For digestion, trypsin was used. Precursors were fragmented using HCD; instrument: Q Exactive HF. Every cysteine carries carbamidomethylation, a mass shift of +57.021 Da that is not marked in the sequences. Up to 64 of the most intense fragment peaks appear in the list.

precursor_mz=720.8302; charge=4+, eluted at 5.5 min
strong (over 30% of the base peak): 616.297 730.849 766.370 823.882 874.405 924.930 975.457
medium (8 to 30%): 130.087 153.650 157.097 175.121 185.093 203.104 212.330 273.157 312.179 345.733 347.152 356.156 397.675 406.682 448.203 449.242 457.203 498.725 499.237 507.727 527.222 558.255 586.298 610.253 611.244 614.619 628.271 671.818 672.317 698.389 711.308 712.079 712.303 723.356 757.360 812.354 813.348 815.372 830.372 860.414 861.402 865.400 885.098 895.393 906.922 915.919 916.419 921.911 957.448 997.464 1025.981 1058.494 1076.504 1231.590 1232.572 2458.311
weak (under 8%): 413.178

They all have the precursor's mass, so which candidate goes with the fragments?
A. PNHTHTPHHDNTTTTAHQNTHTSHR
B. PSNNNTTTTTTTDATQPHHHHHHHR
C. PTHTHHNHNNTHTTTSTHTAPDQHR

B
Match counts for b and y ions: 2 for A, 24 for B and 4 for C.

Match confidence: firm, 99%
Annotated peaks: 874.405 (y14++) | 823.882 (y13++) | 616.297 (y9++) | 924.930 (y15++) | 766.370 (y12++) | 975.457 (y16++) | 730.849 (y11++) | 185.093 (b2+) | 723.356 (y5+) | 860.414 (y6+) | 1025.981 (y17++) | 175.121 (y1+) | 997.464 (y7+) | 586.298 (y4+) | 1231.590 (y9+) | 672.317 (y10-NH3++ isotope) | 499.237 (y7++) | 671.818 (y10-NH3++) | 527.222 (b5+) | 1076.504 (y18++) | 157.097 (a2+) | 449.242 (y3+) | 610.253 (b6-H2O+) | 813.348 (b8-NH3+) | 865.400 (y14-H2O++) | 711.308 (b7-H2O+) | 628.271 (b6+) | 203.104 (internal TT) | 812.354 (b8-H2O+) | 916.419 (y15-NH3++) | 815.372 (y13-NH3++) | 611.244 (b6-NH3+) | 757.360 (y12-H2O++) | 312.179 (y2+) | 915.919 (y15-H2O++) | 861.402 (y22+++) | 830.372 (b8+) | 413.178 (b4+)